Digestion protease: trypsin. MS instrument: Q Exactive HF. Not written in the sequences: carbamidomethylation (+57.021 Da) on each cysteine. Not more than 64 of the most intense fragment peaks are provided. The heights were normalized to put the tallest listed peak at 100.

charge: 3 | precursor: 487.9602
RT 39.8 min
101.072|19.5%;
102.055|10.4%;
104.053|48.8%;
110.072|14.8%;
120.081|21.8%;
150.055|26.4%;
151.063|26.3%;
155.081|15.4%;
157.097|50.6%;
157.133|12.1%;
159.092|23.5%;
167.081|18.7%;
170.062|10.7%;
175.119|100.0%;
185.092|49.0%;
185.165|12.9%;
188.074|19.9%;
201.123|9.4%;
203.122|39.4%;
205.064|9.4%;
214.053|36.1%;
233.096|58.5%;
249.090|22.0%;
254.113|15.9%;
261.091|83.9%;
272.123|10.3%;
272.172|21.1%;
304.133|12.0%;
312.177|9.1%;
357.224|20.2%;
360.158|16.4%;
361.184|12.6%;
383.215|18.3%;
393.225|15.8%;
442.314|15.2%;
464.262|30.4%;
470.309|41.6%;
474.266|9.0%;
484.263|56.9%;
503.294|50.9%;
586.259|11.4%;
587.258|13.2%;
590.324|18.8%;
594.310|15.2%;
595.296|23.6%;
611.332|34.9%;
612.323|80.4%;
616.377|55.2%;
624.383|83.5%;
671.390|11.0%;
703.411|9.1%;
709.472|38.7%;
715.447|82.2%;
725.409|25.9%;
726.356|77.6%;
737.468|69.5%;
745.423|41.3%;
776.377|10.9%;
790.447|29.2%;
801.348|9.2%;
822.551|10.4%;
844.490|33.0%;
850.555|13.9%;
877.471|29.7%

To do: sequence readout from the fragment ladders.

Given a precursor m/z of 487.9602 and a charge of 3+, the neutral mass equals 1460.859 Da.

Here is the y series, read from the C-terminus and starting from water plus a proton (19.018):
y1 175.119: +156.101 = R
y2 312.177: +137.058 = H
y3 383.215: +71.038 = A
y4 484.263: +101.048 = T
y5 612.323: +128.060 = Q
y6 725.409: +113.086 = L/I
From the last y ion to the whole peptide (MH+): 736.46 = unidentified residues

The b-ion series, read from the N-terminus, with a start of 1.007 (one proton):
b? 357.224: +356.217 = unidentified residues
b? 470.309: +113.085 = L/I
b? 624.383: +154.074 = a gap that fits G + P (order open)
b? 737.468: +113.085 = L/I
b? 850.555: +113.087 = L/I

These singly charged ions give only part of the sequence: [356.217]L[154.074]LLQTAHR. Mass does not tell L from I, so L stands for either.

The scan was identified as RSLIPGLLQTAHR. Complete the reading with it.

The gap of 356.217 is RSL, calculated 356.217.
The gap of 154.074 is PG, calculated 154.074.
The peptide's calculated mass is 1460.858 Da.

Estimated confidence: 99%
Identified fragments: [(101.072, "imm Q"), (110.072, "imm H"), (175.119, "y1"), (312.177, "y2"), (357.224, "b3"), (383.215, "y3"), (442.314, "a4"), (470.309, "b4"), (484.263, "y4"), (594.310, "y5-H2O"), (595.296, "y5-NH3"), (612.323, "y5"), (624.383, "b6"), (709.472, "a7"), (725.409, "y6"), (737.468, "b7"), (822.551, "a8"), (850.555, "b8")]
Probably mixed in: MEVISQLR (2+), giving b2 261.091, b3 360.158, y4 503.294, y5 616.377, y6 715.447, y7 844.490